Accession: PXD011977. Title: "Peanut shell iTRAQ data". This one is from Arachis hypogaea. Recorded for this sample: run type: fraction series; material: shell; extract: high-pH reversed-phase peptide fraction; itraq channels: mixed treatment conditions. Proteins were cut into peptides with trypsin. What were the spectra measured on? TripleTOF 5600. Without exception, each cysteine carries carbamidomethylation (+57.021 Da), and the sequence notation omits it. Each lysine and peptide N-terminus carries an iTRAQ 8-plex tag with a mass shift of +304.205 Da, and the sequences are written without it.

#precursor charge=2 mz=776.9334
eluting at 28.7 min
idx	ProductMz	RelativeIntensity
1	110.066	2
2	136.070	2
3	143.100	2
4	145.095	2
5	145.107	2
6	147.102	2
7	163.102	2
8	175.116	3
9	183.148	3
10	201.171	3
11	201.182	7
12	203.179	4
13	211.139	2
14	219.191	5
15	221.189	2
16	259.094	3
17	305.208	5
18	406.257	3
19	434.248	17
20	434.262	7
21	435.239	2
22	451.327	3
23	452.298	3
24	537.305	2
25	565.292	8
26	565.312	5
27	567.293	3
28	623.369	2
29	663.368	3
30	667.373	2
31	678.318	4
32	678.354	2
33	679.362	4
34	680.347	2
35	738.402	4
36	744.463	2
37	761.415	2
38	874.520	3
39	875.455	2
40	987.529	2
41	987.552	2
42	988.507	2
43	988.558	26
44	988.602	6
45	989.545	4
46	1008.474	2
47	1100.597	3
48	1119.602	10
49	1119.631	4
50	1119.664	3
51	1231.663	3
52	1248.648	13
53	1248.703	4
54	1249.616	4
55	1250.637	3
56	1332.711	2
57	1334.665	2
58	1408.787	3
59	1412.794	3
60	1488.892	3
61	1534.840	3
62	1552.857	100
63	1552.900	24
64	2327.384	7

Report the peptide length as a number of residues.
Length: 12 residues.

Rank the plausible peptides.
* EMPIVGGSGVFR: 99%

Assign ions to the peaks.
  175.116 y1
  565.312 y5
  679.362 y7
  1119.602 y11
  434.262 b1
  565.292 b2
  988.558 b7
  1231.663 b10
  406.257 a1
  537.305 a2
  1552.857 prec

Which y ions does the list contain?
y1, y5, y7 and y11.

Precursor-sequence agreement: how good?
Calculation gives m/z 776.9266, hence an error of +8.8 ppm.

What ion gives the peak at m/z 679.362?
The peak at m/z 679.362 comes from y7, that is, the last 7 residues (GGSGVFR), charge 1+.